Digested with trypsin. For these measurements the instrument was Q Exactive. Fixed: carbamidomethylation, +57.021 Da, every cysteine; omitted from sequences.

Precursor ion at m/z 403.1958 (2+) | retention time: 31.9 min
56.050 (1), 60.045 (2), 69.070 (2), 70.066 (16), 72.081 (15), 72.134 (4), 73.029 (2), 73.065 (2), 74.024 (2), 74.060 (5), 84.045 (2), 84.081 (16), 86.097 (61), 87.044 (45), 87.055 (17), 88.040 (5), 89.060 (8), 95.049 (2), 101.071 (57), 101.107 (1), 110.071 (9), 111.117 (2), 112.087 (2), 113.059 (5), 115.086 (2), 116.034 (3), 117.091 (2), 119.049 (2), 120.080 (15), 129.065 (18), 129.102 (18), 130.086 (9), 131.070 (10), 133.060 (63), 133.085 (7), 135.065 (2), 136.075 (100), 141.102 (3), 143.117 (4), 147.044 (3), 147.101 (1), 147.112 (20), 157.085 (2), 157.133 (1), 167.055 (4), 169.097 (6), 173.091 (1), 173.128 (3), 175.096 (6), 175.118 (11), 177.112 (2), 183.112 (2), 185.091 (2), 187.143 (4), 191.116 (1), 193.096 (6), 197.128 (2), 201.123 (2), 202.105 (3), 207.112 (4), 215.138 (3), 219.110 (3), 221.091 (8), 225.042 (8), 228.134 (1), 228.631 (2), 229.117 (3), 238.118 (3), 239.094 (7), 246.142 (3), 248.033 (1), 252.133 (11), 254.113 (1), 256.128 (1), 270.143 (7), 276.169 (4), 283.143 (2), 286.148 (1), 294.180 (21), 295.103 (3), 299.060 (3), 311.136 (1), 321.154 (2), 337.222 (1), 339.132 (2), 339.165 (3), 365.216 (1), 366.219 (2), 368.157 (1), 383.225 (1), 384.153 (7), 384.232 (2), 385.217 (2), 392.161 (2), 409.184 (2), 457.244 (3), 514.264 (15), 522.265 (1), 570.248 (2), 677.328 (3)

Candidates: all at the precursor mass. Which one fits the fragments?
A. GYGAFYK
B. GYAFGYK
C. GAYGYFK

C fits best. Looking at matched b and y ions, we get 3 for A, 3 for B and 7 for C.

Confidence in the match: confident, 98%
Annotation: [(84.081, "immonium K-NH3"), (101.071, "a(2)"), (101.107, "immonium K"), (120.080, "immonium F"), (129.065, "b(2)"), (129.102, "y(1)-H2O"), (130.086, "y(1)-NH3"), (136.075, "immonium Y"), (147.112, "y(1)"), (276.169, "y(2)-H2O"), (294.180, "y(2)"), (339.165, "y(5) 2+"), (368.157, "internal GYF"), (384.153, "internal YGY"), (457.244, "y(3)"), (514.264, "y(4)"), (677.328, "y(5)")]